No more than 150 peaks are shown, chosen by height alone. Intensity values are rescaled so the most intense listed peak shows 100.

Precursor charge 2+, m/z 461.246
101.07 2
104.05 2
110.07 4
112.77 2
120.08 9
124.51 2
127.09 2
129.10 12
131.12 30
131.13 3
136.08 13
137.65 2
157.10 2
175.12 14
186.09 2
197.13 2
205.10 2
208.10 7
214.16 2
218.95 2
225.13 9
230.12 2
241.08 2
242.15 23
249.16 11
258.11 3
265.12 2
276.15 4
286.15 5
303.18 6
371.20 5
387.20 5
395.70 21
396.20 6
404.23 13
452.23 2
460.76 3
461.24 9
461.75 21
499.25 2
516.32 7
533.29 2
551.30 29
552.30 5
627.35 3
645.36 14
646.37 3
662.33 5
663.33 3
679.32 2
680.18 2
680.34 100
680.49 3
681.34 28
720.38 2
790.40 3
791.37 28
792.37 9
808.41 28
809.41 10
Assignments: 175.12 y1; 303.18 y2; 404.23 y3; 551.30 y4; 276.15 y4 2+; 680.34 y5; 808.41 y6; 242.15 b2; 371.20 b3; 286.15 y2-NH3; 387.20 y3-NH3; 533.29 y4-H2O; 662.33 y5-H2O; 791.37 y6-NH3; 395.70 y6-H2O 2+; 225.13 b2-NH3; 214.16 a2; 461.24 prec 2+; 230.12 internal-TQ; 258.11 internal-QE; 101.07 Imm-Q; 120.08 Imm-F; 396.20 y6-H2O 2+ isotope; 552.30 y4 isotope; 681.34 y5 isotope; 792.37 y6-NH3 isotope; 809.41 y6 isotope
Candidate: LQEFTQR - 0.99
Chemical formula: C40H64N12O13
Calculated mass: 920.4716 Da
Intensity explained: 69%
Protein match: Ribonuclease 3 (rnc, A0A4P6HM65)
Protein positions: 175-181
Order not fixed by the main ion series: none

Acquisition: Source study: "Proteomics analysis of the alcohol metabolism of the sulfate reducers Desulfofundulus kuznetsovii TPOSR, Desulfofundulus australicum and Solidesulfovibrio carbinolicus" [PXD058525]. Experimental condition: material: cells; genotype: wild type; treatment: electron donor: ethanol; dose: 20 mM; medium: sulfate basal medium with cobalt and vitamin B12; time: mid-exponential phase. The proteins had been digested by trypsin. Acquisition: HCD on Orbitrap Exploris 480.